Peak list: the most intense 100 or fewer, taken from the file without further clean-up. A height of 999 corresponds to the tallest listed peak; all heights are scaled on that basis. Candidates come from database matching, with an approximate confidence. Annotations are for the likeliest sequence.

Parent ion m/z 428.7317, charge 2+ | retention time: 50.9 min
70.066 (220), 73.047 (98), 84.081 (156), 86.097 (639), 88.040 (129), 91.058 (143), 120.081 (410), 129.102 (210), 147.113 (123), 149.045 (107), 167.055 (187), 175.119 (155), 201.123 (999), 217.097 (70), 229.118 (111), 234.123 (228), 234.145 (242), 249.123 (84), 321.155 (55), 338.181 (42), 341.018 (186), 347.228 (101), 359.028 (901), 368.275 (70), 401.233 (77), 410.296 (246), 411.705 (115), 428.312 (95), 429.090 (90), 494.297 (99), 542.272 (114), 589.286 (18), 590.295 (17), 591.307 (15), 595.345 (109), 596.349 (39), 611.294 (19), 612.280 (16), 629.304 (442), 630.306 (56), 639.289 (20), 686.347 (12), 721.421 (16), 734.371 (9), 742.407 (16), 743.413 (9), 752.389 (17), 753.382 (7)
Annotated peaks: 147.11 (y1 +K); 234.15 (y2 +S); 347.23 (y3 +L); 494.30 (y4 +F); 595.35 (y5 +T); 742.41 (y6 +F); 129.10 (y1-H2O); 234.12 (a2); 84.08 (Imm-K-NH3); 86.10 (Imm-L/I); 120.08 (Imm-F); 596.35 (y5 M+1); 743.41 (y6 M+1)
Potential peptides:
1. NFTFLSK | 99%
PTMs: none | Molecular formula: C41H61N9O11 | Intensity explained: 32% | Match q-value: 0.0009 | Protein match: Chromodomain-helicase-DNA-binding protein 7 (Chd7, A2AJK6) | Position in protein: 1215-1221 | Organism: Mus musculus | Measured neutral mass: 855.449 Da | Order not fixed by the main ion series: none

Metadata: In terms of species, the sample is from Mus musculus. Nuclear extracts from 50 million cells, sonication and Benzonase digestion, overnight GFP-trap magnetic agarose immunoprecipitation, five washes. Experimental condition: material: nuclear extract; extract: GFP-trap immunoprecipitate. Enzyme used for proteolysis: trypsin. The spectra come from Q Exactive HF-X, and fragmentation was by HCD.